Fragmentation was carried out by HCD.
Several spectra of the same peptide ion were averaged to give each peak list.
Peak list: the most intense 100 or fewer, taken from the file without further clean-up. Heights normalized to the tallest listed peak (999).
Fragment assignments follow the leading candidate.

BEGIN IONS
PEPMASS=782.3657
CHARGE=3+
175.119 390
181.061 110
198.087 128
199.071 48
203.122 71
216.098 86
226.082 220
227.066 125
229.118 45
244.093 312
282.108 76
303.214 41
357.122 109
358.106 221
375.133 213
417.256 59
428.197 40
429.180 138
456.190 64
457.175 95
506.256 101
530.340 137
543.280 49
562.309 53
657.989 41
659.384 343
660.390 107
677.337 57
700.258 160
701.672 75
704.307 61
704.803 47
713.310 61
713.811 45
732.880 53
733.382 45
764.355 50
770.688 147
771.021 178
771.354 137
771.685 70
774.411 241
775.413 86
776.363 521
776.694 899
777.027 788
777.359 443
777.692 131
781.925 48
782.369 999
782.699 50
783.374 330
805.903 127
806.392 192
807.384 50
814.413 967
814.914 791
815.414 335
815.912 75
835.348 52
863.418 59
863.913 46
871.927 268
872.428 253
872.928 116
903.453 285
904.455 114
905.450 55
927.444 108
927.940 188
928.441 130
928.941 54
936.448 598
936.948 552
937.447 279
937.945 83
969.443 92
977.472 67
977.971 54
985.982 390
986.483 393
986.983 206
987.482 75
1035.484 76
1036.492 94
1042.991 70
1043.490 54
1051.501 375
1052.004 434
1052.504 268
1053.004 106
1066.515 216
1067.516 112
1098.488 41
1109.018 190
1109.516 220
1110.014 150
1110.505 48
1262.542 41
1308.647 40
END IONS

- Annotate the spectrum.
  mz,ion
175.119,y1 +R
303.214,y2 +K
417.256,y3 +N
530.340,y4 +I
659.384,y5 +E
774.411,y6 +D
903.453,y7 +E
1066.515,y8 +Y
1308.647,y10 +NK
732.880,y11²⁺ +R
814.413,y12²⁺ +Y
871.927,y13²⁺ +D
936.448,y14²⁺ +E
985.982,y15²⁺ +V
1051.501,y16²⁺ +M
1109.018,y17²⁺ +D
244.093,b2 +QD
375.133,b3 +M
805.903,y12-NH3²⁺
863.418,y13-NH3²⁺
927.444,y14-H2O²⁺
927.940,y14-NH3²⁺
977.472,y15-NH3²⁺
1042.991,y16-NH3²⁺
226.082,b2-H2O
227.066,b2-NH3
357.122,b3-H2O
358.106,b3-NH3
456.190,b4-H2O
457.175,b4-NH3
700.258,b6-H2O
1262.542,b10-NH3
713.310,b11-NH3²⁺
835.348,b13-NH3²⁺
216.098,a2
776.363,p-H2O³⁺
776.694,p-NH3³⁺
782.369,p³⁺
229.118,VE internal
562.309,YRNK internal
660.390,y5 isotope
713.811,b11-NH3²⁺ isotope
733.382,y11²⁺ isotope
775.413,y6 isotope
777.027,p-NH3³⁺ isotope
777.359,p-NH3³⁺ 2nd isotope
777.692,p-NH3³⁺ 3rd isotope
782.699,p³⁺ isotope
806.392,y12-NH3²⁺ isotope
814.914,y12²⁺ isotope
815.414,y12²⁺ 2nd isotope
815.912,y12²⁺ 3rd isotope
863.913,y13-NH3²⁺ isotope
872.428,y13²⁺ isotope
872.928,y13²⁺ 2nd isotope
904.455,y7 isotope
905.450,y7 2nd isotope
928.441,y14-NH3²⁺ isotope
928.941,y14-NH3²⁺ 2nd isotope
936.948,y14²⁺ isotope
937.447,y14²⁺ 2nd isotope
937.945,y14²⁺ 3rd isotope
977.971,y15-NH3²⁺ isotope
986.483,y15²⁺ isotope
986.983,y15²⁺ 2nd isotope
987.482,y15²⁺ 3rd isotope
1043.490,y16-NH3²⁺ isotope
1052.004,y16²⁺ isotope
1052.504,y16²⁺ 2nd isotope
1053.004,y16²⁺ 3rd isotope
1067.516,y8 isotope
1109.516,y17²⁺ isotope
1110.014,y17²⁺ 2nd isotope
1110.505,y17²⁺ 3rd isotope

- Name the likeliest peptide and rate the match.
  QDMVEDYRNKYEDEINKR
P(correct): 99%